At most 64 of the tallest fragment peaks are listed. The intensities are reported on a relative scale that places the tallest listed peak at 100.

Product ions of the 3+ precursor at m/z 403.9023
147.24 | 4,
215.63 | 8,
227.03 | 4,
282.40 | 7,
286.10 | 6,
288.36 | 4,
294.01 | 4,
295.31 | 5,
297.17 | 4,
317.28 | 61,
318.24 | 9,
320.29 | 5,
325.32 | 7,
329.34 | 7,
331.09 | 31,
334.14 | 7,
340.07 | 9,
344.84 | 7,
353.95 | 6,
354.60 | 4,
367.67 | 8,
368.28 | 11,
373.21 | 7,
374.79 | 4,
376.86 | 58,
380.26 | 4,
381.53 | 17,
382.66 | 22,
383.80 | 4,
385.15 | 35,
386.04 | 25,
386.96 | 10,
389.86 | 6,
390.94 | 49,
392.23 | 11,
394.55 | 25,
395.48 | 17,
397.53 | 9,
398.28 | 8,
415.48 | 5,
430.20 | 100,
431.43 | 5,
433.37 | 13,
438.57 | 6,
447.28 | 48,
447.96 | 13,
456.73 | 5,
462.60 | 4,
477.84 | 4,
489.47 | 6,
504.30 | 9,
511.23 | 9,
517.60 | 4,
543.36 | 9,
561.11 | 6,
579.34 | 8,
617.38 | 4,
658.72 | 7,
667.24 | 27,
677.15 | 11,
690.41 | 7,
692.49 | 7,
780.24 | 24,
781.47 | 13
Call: MK[Oxidation]LDYILGLK (0.95)
Elemental formula: C56H96N12O15S; Theoretical neutral mass: 1208.6839 Da; Mass error: +1.0 ppm; Backbone bonds with an ion: 5 of 9; Source protein: Small ribosomal subunit protein uS4 (RPS9, P46781); Measured neutral mass: 1208.685 Da
Interpreted peaks:
mz,ion
147.24,y1
215.63,y4++
317.28,y3
334.14,b5++
390.94,b6++
430.20,y4
447.28,b7++
504.30,b4
543.36,y5
667.24,b5
780.24,b6

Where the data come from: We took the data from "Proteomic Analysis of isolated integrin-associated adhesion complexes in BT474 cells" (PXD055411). Organism of origin: Homo sapiens. Integrin-associated adhesion complexes were isolated from HER2-positive BT474 breast cancer cells plated on different extracellular matrix substrates (fibronectin, collagen, latency-associated peptide) and analysed by proteomics. The study relates to adhesion and receptor trafficking in the context of trastuzumab response, with repeated independent experiments each run as several fractions. The sample: strain: BT474; material: isolated integrin-associated adhesion complexes. Tandem mass spectra were obtained on LTQ FT. Fragment m/z values are accurate only to about 0.5.